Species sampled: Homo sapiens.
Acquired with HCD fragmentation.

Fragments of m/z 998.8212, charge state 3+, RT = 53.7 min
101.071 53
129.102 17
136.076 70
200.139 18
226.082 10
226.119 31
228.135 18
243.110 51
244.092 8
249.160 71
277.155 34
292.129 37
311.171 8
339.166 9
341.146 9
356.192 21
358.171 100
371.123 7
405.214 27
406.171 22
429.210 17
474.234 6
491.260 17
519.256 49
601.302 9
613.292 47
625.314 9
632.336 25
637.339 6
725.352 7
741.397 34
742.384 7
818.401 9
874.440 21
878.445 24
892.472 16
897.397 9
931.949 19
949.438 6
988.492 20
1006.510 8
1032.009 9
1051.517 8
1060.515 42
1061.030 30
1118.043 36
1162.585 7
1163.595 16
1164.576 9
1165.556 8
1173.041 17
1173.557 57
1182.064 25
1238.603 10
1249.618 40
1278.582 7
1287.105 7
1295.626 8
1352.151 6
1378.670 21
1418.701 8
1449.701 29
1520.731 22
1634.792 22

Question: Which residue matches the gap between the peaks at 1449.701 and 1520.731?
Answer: The residue mass of alanine (A) is 71.037, which matches the gap of 71.030.

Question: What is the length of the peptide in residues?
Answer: It has 29 residues.

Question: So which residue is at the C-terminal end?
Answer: That is glycine (G).

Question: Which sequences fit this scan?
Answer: IYQNIQDGSLDLNAAESGVQHKPSAPQGG, probability 99%

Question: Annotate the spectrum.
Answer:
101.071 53 Q immonium
129.102 17 n/a
136.076 70 Y immonium
200.139 18 internal NI-CO
226.082 10 n/a
226.119 31 internal PQ
228.135 18 internal NI
243.110 51 y3-H2O
244.092 8 y3-NH3
249.160 71 a2
277.155 34 b2
292.129 37 internal YQ
311.171 8 n/a
339.166 9 n/a
341.146 9 y4-NH3
356.192 21 internal QNI
358.171 100 y4
371.123 7 n/a
405.214 27 b3
406.171 22 internal YQN
429.210 17 y5
474.234 6 n/a
491.260 17 a4
519.256 49 b4
601.302 9 n/a
613.292 47 y7
625.314 9 y13++
632.336 25 b5
637.339 6 n/a
725.352 7 y15++
741.397 34 y8
742.384 7 b6-H2O
818.401 9 n/a
874.440 21 y18++
878.445 24 y9
892.472 16 n/a
897.397 9 n/a
931.949 19 y19++
949.438 6 n/a
988.492 20 y20++
1006.510 8 y10
1032.009 9 y21++
1051.517 8 y22-H2O++
1060.515 42 y22++
1061.030 30 n/a
1118.043 36 y23++
1162.585 7 y12
1163.595 16 n/a
1164.576 9 n/a
1165.556 8 n/a
1173.041 17 y24-H2O++
1173.557 57 y24-NH3++
1182.064 25 y24++
1238.603 10 y25++
1249.618 40 y13
1278.582 7 n/a
1287.105 7 y26-NH3++
1295.626 8 y26++
1352.151 6 n/a
1378.670 21 y14
1418.701 8 n/a
1449.701 29 y15
1520.731 22 y16
1634.792 22 y17

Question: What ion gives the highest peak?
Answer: Peak m/z 358.171 -> y4: the last 4 residues (PQGG), charge 1+.

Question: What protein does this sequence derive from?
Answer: Ras-related protein Rab-14 (RAB14, P61106), residues 172 to 200.

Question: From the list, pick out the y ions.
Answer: y4, y5, y7, y8, y9, y10, y12, y13, y14, y15, y16, y17, y18, y19, y20, y21, y22, y23, y24, y25 and y26.

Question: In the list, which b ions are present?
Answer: b2, b3, b4 and b5.